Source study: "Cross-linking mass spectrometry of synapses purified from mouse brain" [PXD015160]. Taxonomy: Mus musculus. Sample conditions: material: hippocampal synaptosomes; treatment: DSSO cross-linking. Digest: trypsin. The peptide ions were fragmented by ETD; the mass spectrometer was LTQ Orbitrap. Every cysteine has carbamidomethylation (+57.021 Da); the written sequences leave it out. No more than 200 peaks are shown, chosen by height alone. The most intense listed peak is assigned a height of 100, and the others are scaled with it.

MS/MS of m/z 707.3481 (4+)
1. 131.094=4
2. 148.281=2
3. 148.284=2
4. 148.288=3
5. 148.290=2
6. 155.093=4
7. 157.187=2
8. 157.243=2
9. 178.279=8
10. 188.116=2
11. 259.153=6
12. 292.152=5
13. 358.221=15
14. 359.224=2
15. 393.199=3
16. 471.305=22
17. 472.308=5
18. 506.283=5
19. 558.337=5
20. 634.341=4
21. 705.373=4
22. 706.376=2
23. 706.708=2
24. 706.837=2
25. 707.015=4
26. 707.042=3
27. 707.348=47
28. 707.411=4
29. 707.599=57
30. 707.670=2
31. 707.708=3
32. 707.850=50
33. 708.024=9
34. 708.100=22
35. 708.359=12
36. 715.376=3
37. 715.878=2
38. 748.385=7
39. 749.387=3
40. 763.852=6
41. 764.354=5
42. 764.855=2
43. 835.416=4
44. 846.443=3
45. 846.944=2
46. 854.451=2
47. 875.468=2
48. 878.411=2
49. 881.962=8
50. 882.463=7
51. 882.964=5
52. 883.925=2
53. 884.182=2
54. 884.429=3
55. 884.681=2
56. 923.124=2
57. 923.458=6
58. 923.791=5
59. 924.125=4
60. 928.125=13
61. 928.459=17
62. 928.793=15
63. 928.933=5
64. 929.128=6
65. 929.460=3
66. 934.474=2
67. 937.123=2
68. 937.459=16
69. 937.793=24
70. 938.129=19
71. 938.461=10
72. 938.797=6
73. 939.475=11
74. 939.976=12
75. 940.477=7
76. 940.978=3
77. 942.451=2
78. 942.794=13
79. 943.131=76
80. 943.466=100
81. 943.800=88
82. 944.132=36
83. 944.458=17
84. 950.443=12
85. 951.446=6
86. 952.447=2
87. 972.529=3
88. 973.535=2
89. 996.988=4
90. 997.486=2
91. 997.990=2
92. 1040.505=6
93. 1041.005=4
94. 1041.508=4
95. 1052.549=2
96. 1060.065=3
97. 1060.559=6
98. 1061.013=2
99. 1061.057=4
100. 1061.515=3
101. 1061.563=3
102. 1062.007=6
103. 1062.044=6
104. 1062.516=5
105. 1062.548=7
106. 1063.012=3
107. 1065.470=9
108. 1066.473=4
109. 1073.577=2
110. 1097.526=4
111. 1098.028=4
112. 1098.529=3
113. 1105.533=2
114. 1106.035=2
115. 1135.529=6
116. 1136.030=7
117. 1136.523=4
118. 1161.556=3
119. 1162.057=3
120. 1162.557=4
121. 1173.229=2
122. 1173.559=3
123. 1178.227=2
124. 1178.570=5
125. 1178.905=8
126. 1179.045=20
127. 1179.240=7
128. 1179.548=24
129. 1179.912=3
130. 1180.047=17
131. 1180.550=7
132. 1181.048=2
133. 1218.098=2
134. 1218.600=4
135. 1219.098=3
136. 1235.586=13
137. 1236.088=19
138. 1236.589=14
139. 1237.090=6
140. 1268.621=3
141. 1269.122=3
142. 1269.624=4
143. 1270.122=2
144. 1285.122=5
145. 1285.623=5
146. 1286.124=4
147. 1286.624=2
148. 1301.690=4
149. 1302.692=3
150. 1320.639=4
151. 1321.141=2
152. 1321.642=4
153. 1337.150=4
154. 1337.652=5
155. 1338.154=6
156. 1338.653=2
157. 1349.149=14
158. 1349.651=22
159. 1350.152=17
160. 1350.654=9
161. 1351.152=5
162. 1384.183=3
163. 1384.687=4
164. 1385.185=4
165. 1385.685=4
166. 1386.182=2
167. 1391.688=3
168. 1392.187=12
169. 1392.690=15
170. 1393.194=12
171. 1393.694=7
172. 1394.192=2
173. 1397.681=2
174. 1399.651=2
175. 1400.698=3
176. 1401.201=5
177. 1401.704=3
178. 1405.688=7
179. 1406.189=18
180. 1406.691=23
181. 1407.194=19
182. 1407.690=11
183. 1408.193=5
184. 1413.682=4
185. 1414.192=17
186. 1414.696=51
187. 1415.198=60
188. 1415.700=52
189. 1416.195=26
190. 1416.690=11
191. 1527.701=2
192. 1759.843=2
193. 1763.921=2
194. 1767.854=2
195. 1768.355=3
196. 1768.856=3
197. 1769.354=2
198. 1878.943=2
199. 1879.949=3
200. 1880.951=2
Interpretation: HHTIQNSDDAYVQLDTLPGM[+15.9949]SLVAGK
Reliability: 99%
PTMs: oxidation on M20
Formula: C121H192N34O42S
Calculated monoisotopic mass: 2825.3654 Da
Mass error: -0.7 ppm
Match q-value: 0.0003
Taxon: Mus musculus
Measured neutral mass: 2825.363 Da
Order not fixed by the main ion series: Y11-V12, L14-D15, L17-G19
Assigned peaks: 131.094 = z1 | 155.093 = c1 | 188.116 = z2 | 259.153 = z3 | 292.152 = c2 | 358.221 = z4 | 359.224 = z4 13C | 393.199 = c3 | 471.305 = z5 | 472.308 = z5 13C | 506.283 = c4 | 558.337 = z6 | 634.341 = c5 | 705.373 = z7 | 706.376 = z7+1 | 707.348 = precursor^4+ | 707.599 = precursor^4+ 13C | 707.850 = precursor^4+ 13C2 | 708.100 = precursor^4+ 13C3 | 715.376 = z14^2+ | 715.878 = z14^2+ 13C | 748.385 = c6 | 749.387 = c6 13C | 763.852 = c13^2+ | 764.354 = c13^2+ 13C | 764.855 = c13^2+ 13C2 | 835.416 = c7 | 846.443 = z16^2+ | 846.944 = z16^2+ 13C | 875.468 = y9 | 881.962 = z17^2+ | 882.463 = z17^2+ 13C | 882.964 = z17^2+ 13C2 | 942.794 = precursor^3+ | 950.443 = c8 | 951.446 = c8 13C | 952.447 = c8 13C2 | 972.529 = z10 | 973.535 = z10+1 | 996.988 = z19^2+ | 997.486 = z19^2+ 13C | 997.990 = z19^2+ 13C2 | 1040.505 = z20^2+ | 1041.005 = z20^2+ 13C | 1041.508 = z20^2+ 13C2 | 1062.007 = c19^2+ | 1062.516 = c19^2+ 13C | 1063.012 = c19^2+ 13C2 | 1065.470 = c9 | 1066.473 = c9 13C | 1073.577 = z11 | 1097.526 = z21^2+ | 1098.028 = z21^2+ 13C | 1098.529 = z21^2+ 13C2 | 1135.529 = c20^2+ | 1136.030 = c20^2+ 13C | 1136.523 = c20^2+ 13C2 | 1161.556 = z22^2+ | 1162.057 = z22^2+ 13C | 1162.557 = z22^2+ 13C2 | 1179.045 = c21^2+ | 1179.548 = c21^2+ 13C | 1180.047 = c21^2+ 13C2 | 1180.550 = c21^2+ 13C3 | 1218.098 = z23^2+ | 1218.600 = z23^2+ 13C | 1219.098 = z23^2+ 13C2 | 1235.586 = c22^2+ | 1236.088 = c22^2+ 13C | 1236.589 = c22^2+ 13C2 | 1237.090 = c22^2+ 13C3 | 1268.621 = z24^2+ | 1269.122 = z24^2+ 13C | 1269.624 = z24^2+ 13C2 | 1270.122 = z24^2+ 13C3 | 1285.122 = c23^2+ | 1285.623 = c23^2+ 13C | 1286.124 = c23^2+ 13C2 | 1286.624 = c23^2+ 13C3 | 1301.690 = z13 | 1302.692 = z13+1 | 1320.639 = c24^2+ | 1321.141 = c24^2+ 13C | 1321.642 = c24^2+ 13C2 | 1337.150 = z25^2+ | 1337.652 = z25^2+ 13C | 1338.154 = z25^2+ 13C2 | 1338.653 = z25^2+ 13C3 | 1349.149 = c25^2+ | 1349.651 = c25^2+ 13C | 1350.152 = c25^2+ 13C2 | 1350.654 = c25^2+ 13C3 | 1413.682 = precursor^2+ | 1763.921 = z17+1 | 1878.943 = z18+1 | 1879.949 = z18+1 13C | 1880.951 = z18+1 13C2